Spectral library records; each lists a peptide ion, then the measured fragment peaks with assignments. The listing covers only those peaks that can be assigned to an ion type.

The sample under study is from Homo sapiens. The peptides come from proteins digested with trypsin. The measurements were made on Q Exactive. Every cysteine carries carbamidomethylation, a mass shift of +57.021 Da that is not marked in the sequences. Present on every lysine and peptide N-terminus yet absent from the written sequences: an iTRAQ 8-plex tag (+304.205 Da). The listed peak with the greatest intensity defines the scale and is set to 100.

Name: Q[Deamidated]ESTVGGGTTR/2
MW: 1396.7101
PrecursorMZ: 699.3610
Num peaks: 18
158.092 26 y1-17
175.119 76 y1
259.139 20 y2-17
276.165 16 y2
434.252 100 b1
491.252 16 y5
531.256 20 y6-17
548.278 61 y6
563.296 39 b2
647.348 27 y7
650.327 19 b3
690.354 24 parent-18^2
733.366 21 b4-18
748.396 29 y8
751.378 19 b4
835.427 73 y9
946.464 18 b7-18
964.470 79 b7
Conf.: 0.99

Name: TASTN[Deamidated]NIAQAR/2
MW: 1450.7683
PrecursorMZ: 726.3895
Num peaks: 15
158.092 20 y1-17
175.119 62 y1
229.128 15 y2-17
246.156 12 y2
406.258 19 b1
445.252 25 y4
477.293 15 b2
672.380 100 y6
717.385 19 parent-18^2
780.403 23 b5
787.406 15 y7
888.452 13 y8
894.439 22 b6
975.486 31 y9
1046.522 39 y10
Conf.: 0.99

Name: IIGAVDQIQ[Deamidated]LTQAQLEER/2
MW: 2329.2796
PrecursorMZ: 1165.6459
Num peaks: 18
175.119 22 y1
304.162 13 y2
390.299 20 a1
418.293 100 b1
503.388 7 a2
531.377 25 b2
588.399 14 b3
659.439 16 b4
745.384 7 y6
758.505 10 b5
873.547 11 b6
974.485 7 y8
1087.575 8 y9
1216.623 9 y10
1457.771 10 y12
1572.800 7 y13
1799.922 15 y16
1913.004 14 y17
Conf.: 0.95